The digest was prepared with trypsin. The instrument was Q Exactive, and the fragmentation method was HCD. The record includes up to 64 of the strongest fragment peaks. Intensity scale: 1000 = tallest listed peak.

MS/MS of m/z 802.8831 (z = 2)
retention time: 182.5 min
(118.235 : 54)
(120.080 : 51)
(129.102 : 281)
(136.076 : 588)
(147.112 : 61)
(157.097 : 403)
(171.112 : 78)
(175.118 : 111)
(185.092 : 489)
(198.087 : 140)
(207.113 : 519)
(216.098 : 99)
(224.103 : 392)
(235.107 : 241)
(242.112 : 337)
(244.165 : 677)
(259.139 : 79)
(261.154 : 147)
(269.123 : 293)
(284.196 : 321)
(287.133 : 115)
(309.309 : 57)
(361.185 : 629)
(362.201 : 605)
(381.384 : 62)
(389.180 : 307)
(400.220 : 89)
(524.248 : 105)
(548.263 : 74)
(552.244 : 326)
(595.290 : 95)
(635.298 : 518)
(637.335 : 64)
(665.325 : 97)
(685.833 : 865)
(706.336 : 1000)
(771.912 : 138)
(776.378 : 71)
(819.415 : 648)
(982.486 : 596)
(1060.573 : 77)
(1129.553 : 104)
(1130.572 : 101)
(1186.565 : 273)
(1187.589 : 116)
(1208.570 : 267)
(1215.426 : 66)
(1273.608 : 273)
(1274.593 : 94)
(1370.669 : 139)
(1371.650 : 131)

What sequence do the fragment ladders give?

Since the precursor at m/z 802.8831 has charge 2+, its neutral mass is 1603.752 Da.

y series, read from the C-terminus, starting from water plus a proton (19.018):
y1 147.112: +128.094 = K
y? 261.154: +114.042 = perhaps N, or G + G
y? 362.201: +101.047 = T
y? 548.263: +186.062 = a gap that fits W, or A + D, or E + G (order open)
y? 635.298: +87.035 = S
y? 706.336: +71.038 = A
y? 819.415: +113.079 = L/I
y? 982.486: +163.071 = Y
y? 1129.553: +147.067 = F
y? 1186.565: +57.012 = G
y? 1273.608: +87.043 = S
y? 1370.669: +97.061 = P
From the last y ion to the intact peptide (MH+): 234.09 = a gap that fits A + Y, or F + S (order open)

Together the steps give [gap 234.09]PSGFYLAS[gap 186.062]T[gap 114.042]K, with each open stretch written as its mass. I and L are not distinguished.

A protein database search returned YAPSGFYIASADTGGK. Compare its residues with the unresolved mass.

YA weighs 234.100, for the gap of 234.09.
AD weighs 186.064, for the gap of 186.062.
GG weighs 114.043, for the gap of 114.042.
The whole peptide comes to 1603.752 Da, against 1603.752 measured.

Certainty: 0.99
Ion assignments: 147.112 y1; 261.154 y3; 362.201 y4; 548.263 y6; 635.298 y7; 706.336 y8; 819.415 y9; 982.486 y10; 1129.553 y11; 1186.565 y12; 1273.608 y13; 1370.669 y14; 685.833 y14^2; 235.107 b2; 129.102 y1-H2O; 207.113 a2; 157.097 int PS-CO; 185.092 int PS; 198.087 int TGG-H2O; 216.098 int TGG; 224.103 int PSG-H2O; 242.112 int PSG; 389.180 int PSGF; 552.244 int PSGFY; 665.325 int PSGFYI; 120.080 imm(F); 136.076 imm(Y)